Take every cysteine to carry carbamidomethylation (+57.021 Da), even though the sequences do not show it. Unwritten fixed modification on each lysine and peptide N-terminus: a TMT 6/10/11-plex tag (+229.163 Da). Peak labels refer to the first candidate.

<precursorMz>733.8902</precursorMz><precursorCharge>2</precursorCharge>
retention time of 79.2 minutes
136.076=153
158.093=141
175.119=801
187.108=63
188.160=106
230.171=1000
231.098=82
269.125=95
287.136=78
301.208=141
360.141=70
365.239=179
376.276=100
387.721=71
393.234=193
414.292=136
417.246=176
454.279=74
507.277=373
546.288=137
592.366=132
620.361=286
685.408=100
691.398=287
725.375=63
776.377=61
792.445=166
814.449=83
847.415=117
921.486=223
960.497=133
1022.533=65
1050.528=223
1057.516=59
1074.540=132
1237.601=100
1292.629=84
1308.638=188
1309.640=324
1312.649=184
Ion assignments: y1 175.119, y3 417.246, y4 546.288, y6 776.377, y7 847.415, y8 960.497, y9 1074.540, b1 393.234, b2 507.277, b3 620.361, b4 691.398, b5 792.445, b6 921.486, b7 1050.528, y1-NH3 158.093, y2-NH3 287.136, y9-NH3 1057.516, a1 365.239, a3 592.366, a7 1022.533, parent-NH3²⁺ 725.375, int(TE) 231.098, int(TEE) 360.141, Imm-Y 136.076, tag ion 230.171
Rank 1: YNLATEEIER, probability 0.99
Mods: only the fixed ones
Mass error: +2.9 ppm
Intensity explained: 74%
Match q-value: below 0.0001
Neutral mass: 1465.766 Da
Order not shown by the fragments: I8-E9

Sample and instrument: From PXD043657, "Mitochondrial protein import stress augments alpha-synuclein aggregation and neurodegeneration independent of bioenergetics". Source organism: Mus musculus. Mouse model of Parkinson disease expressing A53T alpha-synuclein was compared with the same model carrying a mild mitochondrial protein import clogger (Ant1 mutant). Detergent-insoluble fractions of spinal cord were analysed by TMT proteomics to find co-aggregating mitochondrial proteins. The sample: material: spinal cord, Triton X-100 insoluble fraction; extract: 0.5% Triton X-100 insoluble fraction. The peptides result from digestion with trypsin. Acquisition was done on Orbitrap Fusion Lumos.